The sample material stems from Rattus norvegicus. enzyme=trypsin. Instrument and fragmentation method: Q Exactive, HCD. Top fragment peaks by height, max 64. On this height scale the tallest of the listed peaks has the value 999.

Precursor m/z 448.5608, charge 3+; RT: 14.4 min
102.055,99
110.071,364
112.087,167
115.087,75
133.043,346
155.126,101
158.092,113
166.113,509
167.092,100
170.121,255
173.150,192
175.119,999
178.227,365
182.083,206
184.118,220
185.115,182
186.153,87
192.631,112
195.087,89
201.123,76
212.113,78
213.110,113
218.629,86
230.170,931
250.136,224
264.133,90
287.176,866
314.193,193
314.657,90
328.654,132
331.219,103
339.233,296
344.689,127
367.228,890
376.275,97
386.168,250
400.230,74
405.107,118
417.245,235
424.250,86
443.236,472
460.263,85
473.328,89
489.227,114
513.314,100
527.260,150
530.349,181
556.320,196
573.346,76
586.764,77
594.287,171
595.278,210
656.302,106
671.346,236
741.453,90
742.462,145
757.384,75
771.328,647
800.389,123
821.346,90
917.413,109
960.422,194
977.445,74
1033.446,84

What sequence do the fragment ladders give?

From precursor m/z 448.5608 and charge 3+, the neutral mass comes to 1342.661 Da.

With water plus a proton (19.018) as the starting point, the y ladder from the C-terminus reads:
y1 175.119: +156.101 = R
y2 331.219: +156.100 = R
y3 460.263: +129.044 = E
y4 573.346: +113.083 = L/I
y? 977.445: +404.099 = a gap of unknown composition
MH+ - last y ion: 366.22 = H with the terminal +229.16

b series from the N-terminal end, starting value H+ (1.007):
b1 367.228: +366.221 = H with the terminal +229.16
b2 527.260: +160.032 = C(+57.02)
b3 656.302: +129.042 = E
b4 771.328: +115.026 = D

We match the spectrum to [TMT6plex]-HC[Carbamidomethyl]EDIERR, calculated mass 1342.661 Da. Caveat: nothing in these steps tells L from I.

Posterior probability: 0.99
Ion assignments: y1 (175.119); y2 (331.219); y2^2 (166.113); y3 (460.263); y4 (573.346); y4^2 (287.176); y5^2 (344.689); y7 (977.445); y7^2 (489.227); b1 (367.228); b1^2 (184.118); b2 (527.260); b2^2 (264.133); b3 (656.302); b3^2 (328.654); b4 (771.328); b4^2 (386.168); y1-NH3 (158.092); y2-NH3 (314.193); y3-NH3 (443.236); y4-NH3 (556.320); y5-NH3 (671.346); y6-NH3 (800.389); y7-NH3 (960.422); a1 (339.233); internal C[Carbamidomethyl]ED (405.107); Imm-E (102.055); Imm-H (110.071); Imm-R-NH3 (112.087); Imm-C(cam) (133.043); tag ion (230.170)